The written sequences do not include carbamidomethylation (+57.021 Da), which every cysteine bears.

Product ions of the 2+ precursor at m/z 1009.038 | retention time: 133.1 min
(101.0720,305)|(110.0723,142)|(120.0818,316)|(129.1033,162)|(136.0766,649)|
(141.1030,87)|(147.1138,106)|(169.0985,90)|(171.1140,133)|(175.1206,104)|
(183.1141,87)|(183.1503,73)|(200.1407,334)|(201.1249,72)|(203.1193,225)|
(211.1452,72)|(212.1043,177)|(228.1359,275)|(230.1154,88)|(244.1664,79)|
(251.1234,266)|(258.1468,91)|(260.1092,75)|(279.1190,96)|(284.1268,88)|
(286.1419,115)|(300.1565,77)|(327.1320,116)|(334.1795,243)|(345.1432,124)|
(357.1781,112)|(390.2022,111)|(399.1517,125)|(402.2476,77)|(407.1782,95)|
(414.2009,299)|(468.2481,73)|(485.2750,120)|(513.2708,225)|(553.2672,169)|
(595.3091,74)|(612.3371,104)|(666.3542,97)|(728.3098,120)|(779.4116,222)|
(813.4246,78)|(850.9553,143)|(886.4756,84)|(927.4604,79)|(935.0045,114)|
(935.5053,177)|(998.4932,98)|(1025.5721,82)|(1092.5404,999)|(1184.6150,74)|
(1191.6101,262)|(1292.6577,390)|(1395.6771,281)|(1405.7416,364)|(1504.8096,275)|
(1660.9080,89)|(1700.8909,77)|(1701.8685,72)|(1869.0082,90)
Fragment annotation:
y9 1092.5404
y11 1292.6577
y12 1405.7416
a2 200.1407
immonium F 120.0818
immonium Q 101.0720
b4 414.2009
b2 228.1359
y13 1504.8096
y10 1191.6101
b5 513.2708
y6 779.4116
a5 485.2750
EGV internal 286.1419
b3 357.1781
b6 612.3371
y1 175.1206
y15 1660.9080
TV-H2O internal 183.1141
y16-H2O(2+) 886.4756
y3 402.2476
IEG internal 300.1565
b6-NH3 595.3091
TV internal 201.1249
Candidate: NIEGVVLTVPTDFTEVQR (prob. 0.99)
Modifications: none
Share of listed intensity explained: 50%
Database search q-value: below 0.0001
Order not fixed by the main ion series: N1-I2, P10-D12, F13-E15, V16-Q17
Likely co-fragmented peptide: FMQTDPNWANFLYNEK, 2+, precursor 1009.46. Ions: y1 147.1138, b2 279.1190, y3 390.2022, b3 407.1782, y4 553.2672, y5 666.3542, y6 813.4246, y7 927.4604, y11 1395.6771

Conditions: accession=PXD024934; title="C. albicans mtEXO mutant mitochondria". Species: Candida albicans. Experimental condition: material: isolated mitochondria; extract: FASP trypsin digest. The protein sample was treated with trypsin for digestion. Measured on LTQ Orbitrap Elite (HCD).